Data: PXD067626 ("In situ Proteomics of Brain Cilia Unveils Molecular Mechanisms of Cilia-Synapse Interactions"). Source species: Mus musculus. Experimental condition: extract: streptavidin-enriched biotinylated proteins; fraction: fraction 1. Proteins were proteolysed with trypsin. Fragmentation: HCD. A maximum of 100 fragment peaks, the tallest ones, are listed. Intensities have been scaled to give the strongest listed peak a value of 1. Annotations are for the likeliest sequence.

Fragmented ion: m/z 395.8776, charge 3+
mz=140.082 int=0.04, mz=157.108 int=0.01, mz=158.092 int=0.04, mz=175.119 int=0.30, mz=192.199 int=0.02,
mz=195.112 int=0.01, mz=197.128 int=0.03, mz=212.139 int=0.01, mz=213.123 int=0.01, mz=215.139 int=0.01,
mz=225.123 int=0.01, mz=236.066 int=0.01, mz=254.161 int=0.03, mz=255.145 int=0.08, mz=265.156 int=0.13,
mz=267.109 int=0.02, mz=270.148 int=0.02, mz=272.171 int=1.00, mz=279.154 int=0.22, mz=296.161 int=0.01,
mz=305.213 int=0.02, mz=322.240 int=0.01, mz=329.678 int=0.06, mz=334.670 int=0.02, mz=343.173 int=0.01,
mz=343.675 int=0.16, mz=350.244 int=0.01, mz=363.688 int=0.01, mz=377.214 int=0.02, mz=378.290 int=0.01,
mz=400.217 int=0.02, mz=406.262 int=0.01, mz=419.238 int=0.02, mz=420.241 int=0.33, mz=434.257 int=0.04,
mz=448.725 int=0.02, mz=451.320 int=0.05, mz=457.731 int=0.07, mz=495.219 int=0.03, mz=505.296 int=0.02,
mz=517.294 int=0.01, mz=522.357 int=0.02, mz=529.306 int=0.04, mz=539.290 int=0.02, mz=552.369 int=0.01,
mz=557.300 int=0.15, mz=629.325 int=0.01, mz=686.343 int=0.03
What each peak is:
175.119	y1
272.171	y2
629.325	y5
420.241	b1
557.300	b2
279.154	b2++
686.343	b3
343.675	b3++
400.217	b4++
457.731	b5++
157.108	y1-H2O
158.092	y1-NH3
254.161	y2-H2O
255.145	y2-NH3
539.290	b2-H2O
270.148	b2-H2O++
334.670	b3-H2O++
448.725	b5-H2O++
529.306	a2
267.109	int. HE
495.219	int. HELD
305.213	whole tag
Possible identities: {"[TMTpro]-DHELDPR": "highly likely, 95%"}
Mods: a TMTpro tag on the N-terminus; Formula: C44[13C]7H81N13[15N]2O17; Matched intensity: 81%; Bonds covered: 6 of 6; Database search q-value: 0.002; Taxon: Mus musculus; Neutral mass: 1184.611 Da; Order not shown by the fragments: none